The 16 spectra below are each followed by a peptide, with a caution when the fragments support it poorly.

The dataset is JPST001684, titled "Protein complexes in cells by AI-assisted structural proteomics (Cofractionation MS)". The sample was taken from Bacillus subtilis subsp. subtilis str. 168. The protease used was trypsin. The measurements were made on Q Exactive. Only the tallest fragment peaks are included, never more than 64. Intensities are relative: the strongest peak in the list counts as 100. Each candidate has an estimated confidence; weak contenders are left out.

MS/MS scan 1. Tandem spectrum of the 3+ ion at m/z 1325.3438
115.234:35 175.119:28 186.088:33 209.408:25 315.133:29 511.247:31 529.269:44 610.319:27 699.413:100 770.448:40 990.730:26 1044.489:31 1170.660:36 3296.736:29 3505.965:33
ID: GQELTVQEASPESFEGVNIALFSAGGSVSQALAPEAVKR, probability 0.60; else something unlisted, probability 0.40
Observed mass: 3973.010 Da
Fragment matches: {"y1": 175.119, "y6": 699.413, "y7": 770.448, "b2": 186.088, "b3": 315.133, "b5": 529.269, "b5-H2O": 511.247, "b6-H2O": 610.319}

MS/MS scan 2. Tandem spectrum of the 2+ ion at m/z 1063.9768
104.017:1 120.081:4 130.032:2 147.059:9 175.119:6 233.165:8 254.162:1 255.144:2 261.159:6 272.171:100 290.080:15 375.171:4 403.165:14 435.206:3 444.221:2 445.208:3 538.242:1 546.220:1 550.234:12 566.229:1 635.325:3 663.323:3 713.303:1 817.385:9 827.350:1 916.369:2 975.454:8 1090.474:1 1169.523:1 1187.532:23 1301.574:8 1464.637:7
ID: FIC[+71.0371]DIYNPDGTPFEGDPR, probability 0.90
From protein: Glutamine synthetase (glnA, P12425) | Observed mass: 2125.939 Da
Fragment matches: {"y1": 175.119, "y2": 272.171, "y4": 444.221, "y7": 817.385, "y9": 975.454, "y10": 1090.474, "y11": 1187.532, "y12": 1301.574, "y13": 1464.637, "b2": 261.159, "b3": 435.206, "b4": 550.234, "b5": 663.323, "y2-H2O": 254.162, "y2-NH3": 255.144, "y11-H2O": 1169.523, "a2": 233.165, "a5": 635.325, "internal C[+71.0371]D": 290.080, "internal IC[+71.0371]D": 403.165, "internal PFEGD": 546.220, "internal C[+71.0371]DIY": 566.229, "imm(F)": 120.081}

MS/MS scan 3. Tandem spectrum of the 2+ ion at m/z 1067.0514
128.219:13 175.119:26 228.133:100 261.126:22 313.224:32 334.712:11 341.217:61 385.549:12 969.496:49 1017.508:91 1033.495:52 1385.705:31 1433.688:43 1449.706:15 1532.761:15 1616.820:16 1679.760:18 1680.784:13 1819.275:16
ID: GVAIIM[Oxidation]VSSELPEILGMSDR, probability 0.90
PTMs: oxidation on M6 | Precursor error: +1.2 ppm | From protein: Ribose import ATP-binding protein RbsA (rbsA, P36947) | Observed mass: 2132.088 Da | Order not fixed by the main ion series: G1-A3, I5-M6, S8-L11, P12-D19
Fragment matches: {"y1": 175.119, "y9": 1017.508, "y13": 1433.688, "y14": 1532.761, "b3": 228.133, "b4": 341.217, "a4": 313.224, "internal IM[Oxidation]": 261.126}

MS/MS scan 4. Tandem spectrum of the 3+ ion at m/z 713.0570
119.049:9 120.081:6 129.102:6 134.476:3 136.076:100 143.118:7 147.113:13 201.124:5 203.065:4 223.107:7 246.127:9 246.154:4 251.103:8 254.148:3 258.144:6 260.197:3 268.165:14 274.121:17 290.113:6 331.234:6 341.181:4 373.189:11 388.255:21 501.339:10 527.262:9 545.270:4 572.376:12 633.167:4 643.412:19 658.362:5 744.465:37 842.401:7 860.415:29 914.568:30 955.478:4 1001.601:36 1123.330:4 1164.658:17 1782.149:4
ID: VC[+71.0371]VATLSDIYSGITAAIGALK, probability 0.90
From protein: Citrate synthase 2 (citZ, P39120) | Observed mass: 2136.149 Da
Fragment matches: {"y1": 147.113, "y2": 260.197, "y3": 331.234, "y4": 388.255, "y5": 501.339, "y6": 572.376, "y7": 643.412, "y8": 744.465, "y10": 914.568, "y11": 1001.601, "y12": 1164.658, "b2": 274.121, "b3": 373.189, "b5": 545.270, "b6": 658.362, "b8": 860.415, "y1-H2O": 129.102, "b5-H2O": 527.262, "b8-H2O": 842.401, "b9-H2O": 955.478, "a2": 246.127, "internal LS": 201.124, "internal SD": 203.065, "internal YS-CO": 223.107, "internal YS": 251.103, "internal SGI": 258.144, "imm(Y)": 136.076}

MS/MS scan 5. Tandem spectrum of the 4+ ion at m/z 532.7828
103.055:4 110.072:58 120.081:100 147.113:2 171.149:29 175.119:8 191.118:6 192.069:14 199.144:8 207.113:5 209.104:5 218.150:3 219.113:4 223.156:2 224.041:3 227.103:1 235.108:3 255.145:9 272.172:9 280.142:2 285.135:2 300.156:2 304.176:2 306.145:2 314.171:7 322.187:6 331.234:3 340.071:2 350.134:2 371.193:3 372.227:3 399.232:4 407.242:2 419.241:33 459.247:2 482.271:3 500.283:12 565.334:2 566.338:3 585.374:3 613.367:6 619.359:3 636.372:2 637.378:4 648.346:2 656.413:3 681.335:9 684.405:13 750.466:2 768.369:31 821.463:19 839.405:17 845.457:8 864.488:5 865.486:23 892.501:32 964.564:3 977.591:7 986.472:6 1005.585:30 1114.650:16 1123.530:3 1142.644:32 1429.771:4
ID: RLETIAHAIHFASFDFPR, probability 0.99
PTMs: none | Precursor error: +0.3 ppm | From protein: Dihydrofolate synthase/folylpolyglutamate synthase (folC, Q05865) | Observed mass: 2127.102 Da | Order not fixed by the main ion series: R1-E3, F14-D15
Fragment matches: {"y1": 175.119, "y2": 272.172, "y3": 419.241, "y5": 681.335, "y6": 768.369, "y7": 839.405, "y8": 986.472, "y9": 1123.530, "b3": 399.232, "b4": 500.283, "b5": 613.367, "b6": 684.405, "b7": 821.463, "b8": 892.501, "b9": 1005.585, "b10": 1142.644, "y2-NH3": 255.145, "b3-H2O++": 191.118, "b4-H2O": 482.271, "b13-H2O": 1429.771, "a5": 585.374, "a6": 656.413, "a9": 977.591, "a10": 1114.650, "internal SF-CO": 207.113, "internal AH": 209.104, "internal FA": 219.113, "internal SF": 235.108, "internal AHA": 280.142, "internal HF": 285.135, "internal FAS": 306.145, "internal IAH": 322.187, "internal SFD": 350.134, "internal HAIH": 459.247, "imm(H)": 110.072, "imm(F)": 120.081}

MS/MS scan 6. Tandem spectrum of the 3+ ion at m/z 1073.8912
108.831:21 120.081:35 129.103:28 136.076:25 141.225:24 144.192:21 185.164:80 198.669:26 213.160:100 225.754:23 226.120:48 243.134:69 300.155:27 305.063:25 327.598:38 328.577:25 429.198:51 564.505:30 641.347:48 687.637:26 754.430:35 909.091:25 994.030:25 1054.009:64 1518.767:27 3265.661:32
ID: LVLGEELVIFPQETAIGSM[Oxidation]AHYITTTNQK, probability 0.60; else something unlisted, probability 0.40
Observed mass: 3218.652 Da
Fragment matches: {"y19++": 1054.009, "b2": 213.160, "b6": 641.347, "b7": 754.430, "y1-H2O": 129.103, "a2": 185.164, "internal LGE": 300.155, "internal LGEE": 429.198, "imm(F)": 120.081, "imm(Y)": 136.076}

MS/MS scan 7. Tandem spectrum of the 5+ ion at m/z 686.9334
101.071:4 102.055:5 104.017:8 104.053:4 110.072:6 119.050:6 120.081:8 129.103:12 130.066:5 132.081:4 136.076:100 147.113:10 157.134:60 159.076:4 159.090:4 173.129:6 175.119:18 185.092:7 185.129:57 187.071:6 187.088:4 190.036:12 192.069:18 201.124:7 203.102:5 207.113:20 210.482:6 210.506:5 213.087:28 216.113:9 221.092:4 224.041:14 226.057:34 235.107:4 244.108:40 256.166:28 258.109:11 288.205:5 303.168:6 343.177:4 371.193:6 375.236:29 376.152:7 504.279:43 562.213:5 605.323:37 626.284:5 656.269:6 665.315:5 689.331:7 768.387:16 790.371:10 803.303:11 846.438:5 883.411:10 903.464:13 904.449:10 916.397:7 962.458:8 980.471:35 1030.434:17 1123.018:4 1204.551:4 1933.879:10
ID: ALAYGEQTNIPHHMVKPYDGEVPDYTESLR, probability 0.90
PTMs: none | Precursor error: +0.2 ppm | From protein: Kinase-associated lipoprotein B (kapB, Q08429) | Observed mass: 3429.631 Da | Order not fixed by the main ion series: A1-L2, Y4-V22
Fragment matches: {"y1": 175.119, "y2": 288.205, "y3": 375.236, "y4": 504.279, "y5": 605.323, "y5++": 303.168, "y6": 768.387, "y7": 883.411, "y8": 980.471, "b2": 185.129, "b3": 256.166, "y8-H2O": 962.458, "a2": 157.134, "internal GE-CO": 159.076, "internal SL-CO": 173.129, "internal PD-CO": 185.092, "internal GE": 187.071, "internal SL": 201.124, "internal AY-CO": 207.113, "internal PD": 213.087, "internal YG": 221.092, "internal AY": 235.107, "internal EQ": 258.109, "internal PYD": 376.152, "internal PYDGE": 562.213, "imm(Q)": 101.071, "imm(E)": 102.055, "imm(M)": 104.053, "imm(H)": 110.072, "imm(Y)": 136.076}

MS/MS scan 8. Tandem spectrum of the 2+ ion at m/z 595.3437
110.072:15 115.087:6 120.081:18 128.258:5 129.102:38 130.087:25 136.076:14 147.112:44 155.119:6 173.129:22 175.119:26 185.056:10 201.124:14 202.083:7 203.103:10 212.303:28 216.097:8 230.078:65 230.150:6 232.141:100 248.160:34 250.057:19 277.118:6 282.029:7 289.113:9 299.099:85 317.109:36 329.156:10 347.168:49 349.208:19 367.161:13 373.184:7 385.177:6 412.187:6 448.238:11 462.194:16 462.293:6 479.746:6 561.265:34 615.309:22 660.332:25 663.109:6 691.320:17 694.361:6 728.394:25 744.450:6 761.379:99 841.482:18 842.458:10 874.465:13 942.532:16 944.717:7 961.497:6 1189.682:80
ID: RTDIELITTK, probability 0.99
PTMs: none | Precursor error: +1.2 ppm | From protein: Cytidylate kinase (cmk, P38493) | Observed mass: 1188.673 Da | Order not fixed by the main ion series: R1-D3, I4-E5
Fragment matches: {"y1": 147.112, "y2": 248.160, "y3": 349.208, "y4": 462.293, "b3": 373.184, "b5": 615.309, "b6": 728.394, "b7": 841.482, "b8": 942.532, "y1-H2O": 129.102, "y1-NH3": 130.087, "y2-H2O": 230.150, "precursor": 1189.682}

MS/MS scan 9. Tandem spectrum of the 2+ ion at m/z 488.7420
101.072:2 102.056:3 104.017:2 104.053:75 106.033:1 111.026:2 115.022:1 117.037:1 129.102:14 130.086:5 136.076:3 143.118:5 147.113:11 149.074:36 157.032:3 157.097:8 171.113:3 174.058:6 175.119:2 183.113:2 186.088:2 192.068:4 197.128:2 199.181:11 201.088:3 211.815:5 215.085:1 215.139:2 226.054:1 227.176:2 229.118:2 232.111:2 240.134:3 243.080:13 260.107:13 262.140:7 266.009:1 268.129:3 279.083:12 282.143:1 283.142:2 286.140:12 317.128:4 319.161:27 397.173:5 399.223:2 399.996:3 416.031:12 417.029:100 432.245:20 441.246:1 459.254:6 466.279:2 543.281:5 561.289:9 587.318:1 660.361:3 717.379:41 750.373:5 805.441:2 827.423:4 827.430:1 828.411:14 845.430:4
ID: MQGVEIGDK, probability 0.99
PTMs: none | Precursor error: -0.1 ppm | From protein: DNA-directed RNA polymerase subunit beta' (rpoC, P37871) | Observed mass: 975.469 Da | Order not fixed by the main ion series: none
Fragment matches: {"y1": 147.113, "y2": 262.140, "y3": 319.161, "y4": 432.245, "y5": 561.289, "y6": 660.361, "y7": 717.379, "y8": 845.430, "b2": 260.107, "b3": 317.128, "y1-H2O": 129.102, "y1-NH3": 130.086, "y5-H2O": 543.281, "y8-H2O": 827.423, "y8-NH3": 828.411, "b2-NH3": 243.080, "a2": 232.111, "internal IG-CO": 143.118, "internal GV": 157.097, "internal IG": 171.113, "internal QG": 186.088, "internal VE": 229.118, "internal GVE-H2O": 268.129, "internal GVE": 286.140, "internal GVEI": 399.223, "imm(Q)": 101.072, "imm(E)": 102.056, "imm(M)": 104.053}

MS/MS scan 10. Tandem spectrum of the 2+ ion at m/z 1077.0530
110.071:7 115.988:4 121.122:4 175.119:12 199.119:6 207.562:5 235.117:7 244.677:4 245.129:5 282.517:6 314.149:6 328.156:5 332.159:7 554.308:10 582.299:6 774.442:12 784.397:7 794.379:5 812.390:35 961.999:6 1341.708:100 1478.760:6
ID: TEPFSLHPGLANDSVSGGVIR, probability 0.90
PTMs: none | Precursor error: +0.1 ppm | From protein: Oligopeptide-binding protein OppA (oppA, P24141) | Observed mass: 2152.091 Da | Order not fixed by the main ion series: T1-E2, P3-L6, P8-D13, S14-I20
Fragment matches: {"y1": 175.119, "y8": 774.442, "y14": 1341.708, "y15": 1478.760, "y19++": 961.999, "b7": 812.390, "b7-H2O": 794.379, "a7": 784.397, "internal HP": 235.117, "internal PF": 245.129, "internal PFS-H2O": 314.149, "internal PFS": 332.159, "internal PFSLH": 582.299, "imm(H)": 110.071}

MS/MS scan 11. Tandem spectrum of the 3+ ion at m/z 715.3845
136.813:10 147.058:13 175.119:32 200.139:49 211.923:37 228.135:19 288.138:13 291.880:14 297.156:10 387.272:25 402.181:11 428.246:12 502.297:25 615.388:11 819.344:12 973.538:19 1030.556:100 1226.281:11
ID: NIC[+71.0371]LLGATGSIGEQTLDVLR, probability 0.90
From protein: 1-deoxy-D-xylulose 5-phosphate reductoisomerase (dxr, O31753) | Observed mass: 2143.132 Da
Fragment matches: {"y1": 175.119, "y3": 387.272, "y4": 502.297, "y5": 615.388, "y8": 973.538, "y9": 1030.556, "b2": 228.135, "b3": 402.181, "a2": 200.139, "internal IC[+71.0371]": 288.138}

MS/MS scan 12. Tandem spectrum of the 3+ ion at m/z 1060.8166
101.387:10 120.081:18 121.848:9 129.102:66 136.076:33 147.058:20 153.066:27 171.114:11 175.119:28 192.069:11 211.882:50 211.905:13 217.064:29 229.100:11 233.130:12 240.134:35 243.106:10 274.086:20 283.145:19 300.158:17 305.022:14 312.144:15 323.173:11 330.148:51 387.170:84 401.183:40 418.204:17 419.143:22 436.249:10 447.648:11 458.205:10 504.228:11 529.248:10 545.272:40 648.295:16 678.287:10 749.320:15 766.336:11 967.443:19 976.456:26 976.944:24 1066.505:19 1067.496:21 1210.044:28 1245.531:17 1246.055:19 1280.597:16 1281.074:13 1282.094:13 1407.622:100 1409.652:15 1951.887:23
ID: IGC[+71.0371]M[+15.9949]IAATTTYPM[+15.9949]TSKPEDVFAAMENER, probability 0.90
From protein: Aryl-phospho-beta-D-glucosidase BglH (bglH, P40740) | Observed mass: 3179.428 Da
Fragment matches: {"y1": 175.119, "y3": 418.204, "y5": 678.287, "y6": 749.320, "y8": 967.443, "y9": 1066.505, "y12": 1407.622, "b2": 171.114, "y3-NH3": 401.183, "y25-H2O++": 1409.652, "imm(F)": 120.081, "imm(Y)": 136.076}

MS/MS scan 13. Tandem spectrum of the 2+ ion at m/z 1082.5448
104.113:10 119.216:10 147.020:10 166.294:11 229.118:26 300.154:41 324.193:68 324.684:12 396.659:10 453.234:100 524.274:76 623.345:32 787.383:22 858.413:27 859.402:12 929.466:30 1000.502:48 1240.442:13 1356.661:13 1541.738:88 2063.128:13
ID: [-17.0265]-QIVEAVGGAENIAAATHC[+71.0371]VTR, probability 0.90
From protein: PTS system trehalose-specific EIIBC component (treP, P39794) | Observed mass: 2163.075 Da
Fragment matches: {"y6": 787.383, "y7": 858.413, "y8": 929.466, "y9": 1000.502, "y12": 1356.661, "y15": 1541.738, "b3": 324.193, "b4": 453.234, "b5": 524.274, "b6": 623.345, "internal VE": 229.118, "internal VEA": 300.154}

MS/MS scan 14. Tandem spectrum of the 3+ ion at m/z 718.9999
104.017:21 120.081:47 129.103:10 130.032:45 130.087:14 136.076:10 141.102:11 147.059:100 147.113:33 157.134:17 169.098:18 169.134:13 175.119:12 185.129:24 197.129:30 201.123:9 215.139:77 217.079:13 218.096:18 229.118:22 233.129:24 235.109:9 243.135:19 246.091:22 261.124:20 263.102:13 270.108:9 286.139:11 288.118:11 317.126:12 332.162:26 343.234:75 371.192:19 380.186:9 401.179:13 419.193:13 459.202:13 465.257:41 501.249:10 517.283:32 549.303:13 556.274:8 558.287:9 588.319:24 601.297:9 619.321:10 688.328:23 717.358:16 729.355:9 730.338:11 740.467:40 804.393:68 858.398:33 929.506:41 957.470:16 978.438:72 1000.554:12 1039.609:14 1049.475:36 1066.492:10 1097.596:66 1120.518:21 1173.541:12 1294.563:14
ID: ELPYASSLC[+71.0371]AAC[+71.0371]SEAC[+71.0371]PVK, probability 0.90
From protein: Lactate utilization protein B (lutB, O07021) | Observed mass: 2153.978 Da
Fragment matches: {"y1": 147.113, "y3": 343.234, "y4": 517.283, "y5": 588.319, "y6": 717.358, "y7": 804.393, "y8": 978.438, "y9": 1049.475, "y10": 1120.518, "y11": 1294.563, "b2": 243.135, "y1-H2O": 129.103, "y1-NH3": 130.087, "b5-H2O": 556.274, "b7-H2O": 730.338, "a2": 215.139, "internal SEA-H2O": 270.108, "internal SEA": 288.118, "internal C[+71.0371]AA": 317.126, "internal PYA": 332.162, "internal PYAS": 419.193, "imm(Y)": 136.076}

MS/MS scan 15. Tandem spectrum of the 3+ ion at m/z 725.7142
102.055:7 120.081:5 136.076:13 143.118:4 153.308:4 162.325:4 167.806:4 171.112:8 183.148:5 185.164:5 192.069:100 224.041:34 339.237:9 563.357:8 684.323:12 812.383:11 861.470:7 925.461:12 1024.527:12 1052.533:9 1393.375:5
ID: VGPLTIGGNNEVVIQSM[Oxidation]TTTK, probability 0.90
PTMs: oxidation on M17 | Precursor error: -2.1 ppm | From protein: 4-hydroxy-3-methylbut-2-en-1-yl diphosphate synthase (flavodoxin) (ispG, P54482) | Observed mass: 2174.121 Da | Order not fixed by the main ion series: V1-E11, S16-K21
Fragment matches: {"y6": 684.323, "y7": 812.383, "y8": 925.461, "y9": 1024.527, "b11": 1052.533, "y8-CH4SO": 861.470, "b6-H2O": 563.357, "imm(E)": 102.055}

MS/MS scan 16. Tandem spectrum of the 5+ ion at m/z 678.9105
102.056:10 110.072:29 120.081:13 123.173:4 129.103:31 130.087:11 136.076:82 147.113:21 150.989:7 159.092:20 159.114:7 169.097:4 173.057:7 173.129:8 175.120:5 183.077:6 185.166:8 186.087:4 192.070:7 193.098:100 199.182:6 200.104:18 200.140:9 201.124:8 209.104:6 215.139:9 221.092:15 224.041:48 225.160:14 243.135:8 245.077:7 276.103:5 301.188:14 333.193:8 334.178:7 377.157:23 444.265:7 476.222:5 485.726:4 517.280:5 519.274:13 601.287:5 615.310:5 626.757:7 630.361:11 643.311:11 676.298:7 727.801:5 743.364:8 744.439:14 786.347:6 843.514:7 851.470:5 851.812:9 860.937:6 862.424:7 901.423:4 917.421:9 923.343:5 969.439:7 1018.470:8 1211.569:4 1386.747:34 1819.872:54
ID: GYTC[+71.0371]HAPQYEGHGVPPEELVHTGPEDWWK, probability 0.90
From protein: Carboxylesterase (est, O32232) | Observed mass: 3389.516 Da
Fragment matches: {"y1": 147.113, "y2": 333.193, "y3": 519.274, "y7": 917.421, "y8": 1018.470, "y15": 1819.872, "b2": 221.092, "b14++": 786.347, "y1-H2O": 129.103, "y1-NH3": 130.087, "y15-H2O++": 901.423, "b13-H2O++": 727.801, "a2": 193.098, "internal AP": 169.097, "internal HA": 209.104, "internal EL-CO": 215.139, "internal EL": 243.135, "internal ED": 245.077, "internal TC[+71.0371]": 276.103, "imm(E)": 102.056, "imm(H)": 110.072, "imm(Y)": 136.076, "imm(W)": 159.092}